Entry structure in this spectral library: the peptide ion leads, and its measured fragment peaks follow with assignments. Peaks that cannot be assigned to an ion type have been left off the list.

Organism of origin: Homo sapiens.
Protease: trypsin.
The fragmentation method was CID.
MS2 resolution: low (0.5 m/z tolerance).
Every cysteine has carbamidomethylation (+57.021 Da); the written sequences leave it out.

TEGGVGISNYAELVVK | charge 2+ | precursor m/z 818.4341
426.3,"10" <b5-H2O>
444.3,"11" <b5>
458.5,"6" <y4>
483.3,"12" <b6-H2O>
586.5,"8" <a7>
587.5,"6" <y5>
596.5,"21" <b7-H2O>
614.5,"12" <b7>
658.6,"11" <y6>
683.6,"6" <b8-H2O>
701.5,"5" <b8>
703.6,"27" <y14++>
797.6,"14" <b9-H2O>
935.7,"19" <y8>
936.8,"8" <y8 iso1>
960.6,"5" <b10-H2O>
1022.8,"100" <y9>
1023.8,"35" <y9 iso1>
1135.9,"22" <y10>
1136.8,"7" <y10 iso1>
1192.8,"88" <y11>
1193.9,"36" <y11 iso1>
1291.9,"11" <y12>
1349.0,"7" <y13>
1390.9,"7" <b14>
1406.0,"8" <y14>
ID confidence: 0.99

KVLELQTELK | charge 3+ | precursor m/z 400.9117
260.4,"2" <y2>
341.4,"2" <b3>
356.4,"16" <b6++>
389.3,"100" <y3>
470.4,"9" <b4>
490.4,"12" <y4>
583.4,"8" <b5>
ID confidence: 0.99